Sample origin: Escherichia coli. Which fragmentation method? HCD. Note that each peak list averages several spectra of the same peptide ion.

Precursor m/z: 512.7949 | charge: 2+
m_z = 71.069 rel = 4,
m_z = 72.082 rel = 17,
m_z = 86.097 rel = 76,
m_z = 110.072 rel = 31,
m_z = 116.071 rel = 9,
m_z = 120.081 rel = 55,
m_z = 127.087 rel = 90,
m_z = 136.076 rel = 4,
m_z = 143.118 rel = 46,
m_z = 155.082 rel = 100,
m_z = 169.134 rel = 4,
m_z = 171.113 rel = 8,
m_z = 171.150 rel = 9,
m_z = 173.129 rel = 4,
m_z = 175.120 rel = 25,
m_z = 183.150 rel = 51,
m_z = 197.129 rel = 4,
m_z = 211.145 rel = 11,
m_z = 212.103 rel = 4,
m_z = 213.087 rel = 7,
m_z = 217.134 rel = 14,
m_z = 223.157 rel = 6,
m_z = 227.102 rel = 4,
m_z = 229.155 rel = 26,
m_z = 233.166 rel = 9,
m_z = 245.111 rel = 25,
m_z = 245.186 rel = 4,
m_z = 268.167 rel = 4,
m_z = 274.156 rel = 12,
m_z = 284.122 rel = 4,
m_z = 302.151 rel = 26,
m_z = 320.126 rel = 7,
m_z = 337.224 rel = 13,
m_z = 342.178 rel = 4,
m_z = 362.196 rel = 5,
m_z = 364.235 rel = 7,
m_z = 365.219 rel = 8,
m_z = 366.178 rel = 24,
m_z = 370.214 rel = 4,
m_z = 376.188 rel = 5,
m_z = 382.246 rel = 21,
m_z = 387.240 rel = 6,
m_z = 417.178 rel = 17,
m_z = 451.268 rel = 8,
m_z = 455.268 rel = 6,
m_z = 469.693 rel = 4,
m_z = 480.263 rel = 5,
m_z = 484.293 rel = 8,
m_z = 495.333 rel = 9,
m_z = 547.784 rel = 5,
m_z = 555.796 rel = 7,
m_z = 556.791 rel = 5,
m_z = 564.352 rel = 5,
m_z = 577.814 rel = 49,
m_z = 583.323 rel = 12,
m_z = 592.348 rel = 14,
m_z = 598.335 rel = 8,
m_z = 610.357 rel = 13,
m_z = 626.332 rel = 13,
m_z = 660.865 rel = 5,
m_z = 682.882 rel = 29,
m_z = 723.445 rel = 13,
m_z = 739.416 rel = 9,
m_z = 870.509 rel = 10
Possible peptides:
- GPFIDLHLL, very high
Chemical formula: C50H77N11O12; Calculated mass: 1023.5753 Da; Share of listed intensity explained: 49%; Bond coverage: 6 of 8; From protein: Small ribosomal subunit protein uS19 (rpsS, P0A7U3)
Explained peaks: 86.097 [immonium L/I], 110.072 [immonium H], 120.081 [immonium F], 127.087 [a2], 155.082 [b2], 245.186 [y2], 274.156 [a3], 302.151 [b3], 364.235 [y3-H2O], 366.178 [internal-DLH], 376.188 [internal-FID], 382.246 [y3], 495.333 [y4], 592.348 [y5-H2O], 610.357 [y5], 723.445 [y6], 870.509 [y7]